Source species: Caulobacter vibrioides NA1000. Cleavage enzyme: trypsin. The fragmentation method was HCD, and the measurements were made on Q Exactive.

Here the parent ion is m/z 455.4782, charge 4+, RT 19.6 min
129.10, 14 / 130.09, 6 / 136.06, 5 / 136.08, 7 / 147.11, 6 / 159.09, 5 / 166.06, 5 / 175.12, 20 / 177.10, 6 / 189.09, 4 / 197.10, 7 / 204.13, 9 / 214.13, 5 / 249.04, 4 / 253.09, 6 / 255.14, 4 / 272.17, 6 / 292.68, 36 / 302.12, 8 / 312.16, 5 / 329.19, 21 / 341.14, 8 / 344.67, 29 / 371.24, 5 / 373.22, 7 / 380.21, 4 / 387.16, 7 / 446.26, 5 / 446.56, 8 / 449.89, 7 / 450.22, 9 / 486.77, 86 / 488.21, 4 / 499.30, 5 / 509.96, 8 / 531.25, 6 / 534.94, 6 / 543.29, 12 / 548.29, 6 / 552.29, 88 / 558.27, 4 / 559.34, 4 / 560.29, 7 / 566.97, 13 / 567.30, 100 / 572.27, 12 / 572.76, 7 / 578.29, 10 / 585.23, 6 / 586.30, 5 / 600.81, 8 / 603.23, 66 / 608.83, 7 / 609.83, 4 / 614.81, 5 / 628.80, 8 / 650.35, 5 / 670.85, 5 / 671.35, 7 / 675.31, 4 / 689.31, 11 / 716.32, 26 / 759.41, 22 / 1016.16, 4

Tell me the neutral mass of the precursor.
Multiplying (m/z − 1.00728) by 4 gives a neutral mass of 1817.884 Da.

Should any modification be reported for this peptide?
None to report.

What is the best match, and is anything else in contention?
SERDDLMGRPYGLGPR
ID confidence: 0.99

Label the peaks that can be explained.
* 136.08 = immonium Y
* 175.12 = y1+
* 189.09 = a2+
* 214.13 = internal GR
* 255.14 = y2-NH3+
* 272.17 = y2+
* 302.12 = b5++
* 312.16 = y3-NH3+
* 329.19 = y3+
* 380.21 = y7++
* 387.16 = internal RDD
* 486.77 = y9++
* 488.21 = b4+
* 499.30 = y5+
* 534.94 = y14+++
* 552.29 = y10++
* 585.23 = b5-H2O+
* 603.23 = b5+
* 608.83 = y11++
* 689.31 = b12++
* 716.32 = b6+
* 759.41 = y7+